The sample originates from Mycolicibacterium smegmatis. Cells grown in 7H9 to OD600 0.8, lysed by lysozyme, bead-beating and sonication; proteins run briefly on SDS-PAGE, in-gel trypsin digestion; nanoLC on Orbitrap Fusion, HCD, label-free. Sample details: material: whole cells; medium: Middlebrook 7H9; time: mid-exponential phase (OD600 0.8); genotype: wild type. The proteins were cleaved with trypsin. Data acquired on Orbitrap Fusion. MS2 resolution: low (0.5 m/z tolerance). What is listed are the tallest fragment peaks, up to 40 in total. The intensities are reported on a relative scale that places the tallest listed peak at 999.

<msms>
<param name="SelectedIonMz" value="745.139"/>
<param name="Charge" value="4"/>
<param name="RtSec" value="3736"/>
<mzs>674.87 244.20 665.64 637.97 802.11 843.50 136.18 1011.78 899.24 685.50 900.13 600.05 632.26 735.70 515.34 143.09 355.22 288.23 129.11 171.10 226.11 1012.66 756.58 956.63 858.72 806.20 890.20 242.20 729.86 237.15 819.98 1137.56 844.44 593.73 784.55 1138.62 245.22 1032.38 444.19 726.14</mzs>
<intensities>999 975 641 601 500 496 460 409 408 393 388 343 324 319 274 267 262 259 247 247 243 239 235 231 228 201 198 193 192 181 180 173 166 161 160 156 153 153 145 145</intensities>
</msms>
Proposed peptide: YTELRPFVMHINHTGPQLSAGLAAEPK (confident)
PTMs: none
Formula: C134H209N37O38S
Monoisotopic mass: 2976.5280 Da
Share of listed intensity explained: 63%
Protein: Phosphoglycerate mutase family protein (MSMEG_4193, A0QZY4)
Location: 187-213
Observed mass: 2976.527 Da
Order not fixed by the main ion series: Y1-M9, I11-H13, T14-G15, G21-L22, A24-E25, P26-K27
Fragment annotation:
| m/z | ion |
|---|---|
| 129.11 | y1-H2O |
| 136.18 | Imm-Y |
| 237.15 | a2 |
| 244.20 | y2 |
| 355.22 | y3-H2O |
| 444.19 | y4 |
| 515.34 | y5 |
| 600.05 | b15^3+ |
| 632.26 | b16^3+ |
| 637.97 | b10^2+ |
| 674.87 | b17^3+ |
| 685.50 | y7 |
| 756.58 | y8 |
| 819.98 | b13^2+ |
| 843.50 | y9 |
| 844.44 | y9 iso1 |
| 890.20 | b15-H2O^2+ |
| 899.24 | b15^2+ |
| 956.63 | y10 |
| 1011.78 | b17^2+ |
| 1137.56 | b9 |
| 1138.62 | b9 iso1 |